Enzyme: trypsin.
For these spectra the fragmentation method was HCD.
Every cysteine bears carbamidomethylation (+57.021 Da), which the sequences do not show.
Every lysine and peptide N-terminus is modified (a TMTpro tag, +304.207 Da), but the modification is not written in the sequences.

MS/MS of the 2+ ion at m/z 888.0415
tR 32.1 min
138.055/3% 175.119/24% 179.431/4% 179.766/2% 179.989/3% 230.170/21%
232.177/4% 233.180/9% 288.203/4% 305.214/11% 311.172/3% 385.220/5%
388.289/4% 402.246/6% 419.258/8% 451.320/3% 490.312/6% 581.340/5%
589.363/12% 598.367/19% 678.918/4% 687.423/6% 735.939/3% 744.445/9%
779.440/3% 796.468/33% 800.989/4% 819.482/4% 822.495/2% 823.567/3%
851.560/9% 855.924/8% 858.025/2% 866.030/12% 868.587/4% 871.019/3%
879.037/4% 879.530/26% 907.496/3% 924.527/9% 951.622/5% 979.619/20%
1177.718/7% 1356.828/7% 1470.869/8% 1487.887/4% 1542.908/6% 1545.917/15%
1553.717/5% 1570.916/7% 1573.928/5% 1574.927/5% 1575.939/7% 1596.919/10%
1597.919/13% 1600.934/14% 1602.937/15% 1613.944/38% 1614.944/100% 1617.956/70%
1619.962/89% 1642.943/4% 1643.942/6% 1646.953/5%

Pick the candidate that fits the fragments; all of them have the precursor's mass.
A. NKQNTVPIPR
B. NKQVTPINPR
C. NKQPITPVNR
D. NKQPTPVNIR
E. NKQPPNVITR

D, i.e. NKQPTPVNIR. How many b and y ions does each candidate match? 9 for A, 9 for B, 9 for C, 17 for D and 9 for E.

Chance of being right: 0.99
Identified fragments: y1 175.119 | y2 288.203 | y3 402.246 | y5 598.367 | y7 796.468 | y8 924.527 | y9 1356.828 | y9^2+ 678.918 | b1 419.258 | b2 851.560 | b3 979.619 | b5 1177.718 | b5^2+ 589.363 | b7^2+ 687.423 | b8 1487.887 | b8^2+ 744.445 | b9^2+ 800.989 | y3-17 385.220 | y5-17 581.340 | y7-17 779.440 | y8-17 907.496 | b8-17 1470.869 | b8-17^2+ 735.939 | a2 823.567 | a3 951.622 | prec-18^2+ 879.037 | prec-17^2+ 879.530 | int(PVN) 311.172 | cleaved tag 305.214